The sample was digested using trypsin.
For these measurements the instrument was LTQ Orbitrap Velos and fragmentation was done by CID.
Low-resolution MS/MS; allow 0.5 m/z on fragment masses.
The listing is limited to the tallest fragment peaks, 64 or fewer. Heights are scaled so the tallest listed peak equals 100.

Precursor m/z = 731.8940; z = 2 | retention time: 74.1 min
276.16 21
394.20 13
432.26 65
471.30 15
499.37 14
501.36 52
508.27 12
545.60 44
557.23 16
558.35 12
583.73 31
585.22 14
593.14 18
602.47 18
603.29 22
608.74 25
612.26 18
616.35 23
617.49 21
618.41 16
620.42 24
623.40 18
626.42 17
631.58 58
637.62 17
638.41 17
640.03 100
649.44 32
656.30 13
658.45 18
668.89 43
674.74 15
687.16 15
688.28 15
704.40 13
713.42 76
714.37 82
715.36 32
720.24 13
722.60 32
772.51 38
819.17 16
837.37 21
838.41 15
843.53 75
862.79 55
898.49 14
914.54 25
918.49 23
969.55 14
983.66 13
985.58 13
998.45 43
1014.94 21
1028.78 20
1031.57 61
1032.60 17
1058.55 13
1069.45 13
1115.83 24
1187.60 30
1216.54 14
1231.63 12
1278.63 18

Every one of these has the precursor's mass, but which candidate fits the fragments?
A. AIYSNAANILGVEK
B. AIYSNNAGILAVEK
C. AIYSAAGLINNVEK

A
Matched fragment ions of the b and y series: 16 for A, 8 for B and 8 for C.

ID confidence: 0.99
Peak assignments: 276.16 y2; 432.26 y4; 658.45 y6; 772.51 y7; 843.53 y8; 914.54 y9; 1278.63 y12; 640.03 y12++; 620.42 b6; 918.49 b9; 1031.57 b10; 1187.60 b12; 603.29 b6-NH3; 722.60 prec-H2O++; 1032.60 b10 iso1